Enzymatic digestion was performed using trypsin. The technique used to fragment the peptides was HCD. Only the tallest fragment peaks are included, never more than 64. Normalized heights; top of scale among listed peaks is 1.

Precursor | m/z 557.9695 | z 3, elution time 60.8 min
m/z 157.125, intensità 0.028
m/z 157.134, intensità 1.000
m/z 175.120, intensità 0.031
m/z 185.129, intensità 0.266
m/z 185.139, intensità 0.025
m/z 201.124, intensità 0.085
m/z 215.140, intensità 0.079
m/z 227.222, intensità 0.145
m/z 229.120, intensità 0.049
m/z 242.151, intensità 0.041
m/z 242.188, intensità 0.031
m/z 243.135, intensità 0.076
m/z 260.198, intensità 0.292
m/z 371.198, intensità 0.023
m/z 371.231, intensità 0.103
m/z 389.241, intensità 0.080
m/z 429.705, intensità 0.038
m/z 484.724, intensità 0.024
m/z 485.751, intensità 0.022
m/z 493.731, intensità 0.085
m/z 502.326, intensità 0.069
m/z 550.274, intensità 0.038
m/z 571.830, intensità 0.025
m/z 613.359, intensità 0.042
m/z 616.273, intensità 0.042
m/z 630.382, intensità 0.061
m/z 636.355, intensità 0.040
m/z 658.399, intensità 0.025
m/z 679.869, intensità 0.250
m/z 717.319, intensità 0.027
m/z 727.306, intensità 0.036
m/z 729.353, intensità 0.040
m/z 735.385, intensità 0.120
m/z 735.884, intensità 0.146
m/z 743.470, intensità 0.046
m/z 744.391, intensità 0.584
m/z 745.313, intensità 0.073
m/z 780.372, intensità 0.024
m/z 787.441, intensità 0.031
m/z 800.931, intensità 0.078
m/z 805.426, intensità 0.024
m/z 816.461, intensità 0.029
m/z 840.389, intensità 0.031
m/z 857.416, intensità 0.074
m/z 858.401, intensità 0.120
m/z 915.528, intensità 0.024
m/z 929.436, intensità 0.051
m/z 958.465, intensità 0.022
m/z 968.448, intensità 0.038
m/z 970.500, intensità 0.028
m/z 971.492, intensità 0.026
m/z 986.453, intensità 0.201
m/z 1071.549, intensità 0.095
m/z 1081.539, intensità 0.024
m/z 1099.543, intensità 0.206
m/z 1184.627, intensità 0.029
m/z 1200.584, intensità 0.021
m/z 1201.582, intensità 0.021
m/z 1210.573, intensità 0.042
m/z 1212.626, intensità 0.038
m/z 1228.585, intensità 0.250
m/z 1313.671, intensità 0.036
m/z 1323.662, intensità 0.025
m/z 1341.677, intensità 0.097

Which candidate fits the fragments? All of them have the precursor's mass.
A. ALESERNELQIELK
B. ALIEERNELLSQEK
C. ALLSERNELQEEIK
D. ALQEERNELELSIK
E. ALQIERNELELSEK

Answer: A, ALESERNELQIELK.

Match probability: 0.99
Peak identities: y(2) = 260.20, y(3) = 389.24, y(4) = 502.33, y(5) = 630.38, y(6) = 743.47, y(9)^2 = 571.83, y(10)^2 = 636.36, y(11)^2 = 679.87, y(12)^2 = 744.39, y(13)^2 = 800.93, b(2) = 185.13, b(8) = 929.44, y(2)-18 = 242.19, y(3)-18 = 371.23, y(5)-17 = 613.36, y(12)-18^2 = 735.39, y(12)-17^2 = 735.88, a(2) = 157.13, LE-28 internal = 215.14, LQ internal = 242.15, LE internal = 243.14